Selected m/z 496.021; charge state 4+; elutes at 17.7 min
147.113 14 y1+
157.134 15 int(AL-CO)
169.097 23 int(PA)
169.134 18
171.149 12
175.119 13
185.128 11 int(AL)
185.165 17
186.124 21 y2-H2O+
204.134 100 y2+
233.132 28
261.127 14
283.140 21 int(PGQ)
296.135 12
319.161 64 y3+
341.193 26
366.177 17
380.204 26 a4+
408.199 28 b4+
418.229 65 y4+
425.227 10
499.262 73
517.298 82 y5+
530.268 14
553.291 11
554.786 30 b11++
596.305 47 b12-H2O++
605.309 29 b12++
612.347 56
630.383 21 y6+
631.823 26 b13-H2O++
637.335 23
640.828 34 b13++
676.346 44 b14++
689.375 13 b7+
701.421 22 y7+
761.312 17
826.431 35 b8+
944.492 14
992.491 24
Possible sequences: {"AAQHPALHPGQTAAIVVDGK": 0.99}
Mods: none
Calculated monoisotopic mass: 1980.0541 Da
Matched intensity: 66%
Bonds covered: 12 of 19
Source protein: Phenylalanine--tRNA ligase beta subunit (pheT, B6EN07)
Protein positions: 638-657
Organism: Aliivibrio salmonicida
Further peaks fit a co-eluting peptide: M(ox)LEEQNLISAHGK, charge 3, m/z 495.92; its peaks: b2+ 261.127, y3+ 341.193, y5+ 499.262, y6+ 612.347, b6+ 761.312

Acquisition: organism=Aliivibrio salmonicida LFI1238. Sample conditions: strain: LFI1238; medium: minimal medium with 1% beta-chitin as sole carbon source; time: mid-exponential phase. Protease for the digest: trypsin. The measurements used Q Exactive as the mass spectrometer and HCD for fragmentation.